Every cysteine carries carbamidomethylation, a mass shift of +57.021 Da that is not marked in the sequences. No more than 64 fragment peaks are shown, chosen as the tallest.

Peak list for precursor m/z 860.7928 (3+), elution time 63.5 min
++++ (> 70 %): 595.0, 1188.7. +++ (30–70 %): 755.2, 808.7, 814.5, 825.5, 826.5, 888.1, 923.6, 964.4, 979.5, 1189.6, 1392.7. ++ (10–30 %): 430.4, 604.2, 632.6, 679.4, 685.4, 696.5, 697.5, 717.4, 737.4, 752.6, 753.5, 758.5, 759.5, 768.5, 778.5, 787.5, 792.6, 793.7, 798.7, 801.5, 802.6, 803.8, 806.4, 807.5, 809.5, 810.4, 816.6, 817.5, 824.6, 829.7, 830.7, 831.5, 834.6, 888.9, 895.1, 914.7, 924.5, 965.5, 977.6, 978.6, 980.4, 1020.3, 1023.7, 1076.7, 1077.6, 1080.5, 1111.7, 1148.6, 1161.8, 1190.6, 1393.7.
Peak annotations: 595.0 y(11)++; 1188.7 y(11); 1189.6 y(11) iso1; 964.4 b(9); 808.7 y(15)++; 1392.7 b(13); 814.5 y(8); 1393.7 b(13) iso1; 965.5 b(9) iso1; 717.4 y(13)++; 1077.6 b(10); 778.5 b(7); 632.6 b(12)++; 685.4 y(7); 1111.7 b(21)++; 1148.6 b(11); 977.6 y(9); 430.4 y(4); 679.4 b(6); 752.6 y(14)++
Putative peptide: VLHSELVGEIADEPNYEAALAVLK
Confidence: 90%
Not ruled out: -
Modified residues: none
Theoretical neutral mass: 2579.3483 Da
Precursor mass error: +3.2 ppm
Bond coverage: 12 of 23
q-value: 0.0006
Species: Pseudomonas putida
Stretches of unproven order: V1-L6, G8-E9, P14-N15, A18-L20, V22-K24

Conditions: The sample was sourced from Pseudomonas putida KT2440. Experimental condition: strain: KT2440; material: PHA granules; medium: M63 nitrogen-limited minimal medium with 15 mM sodium octanoate; time: 24 hours; extract: sucrose gradient granule isolation. Digest: trypsin. Acquisition details: instrument LTQ Orbitrap Velos, fragmentation CID. Expect fragment mass errors of up to 0.5 m/z.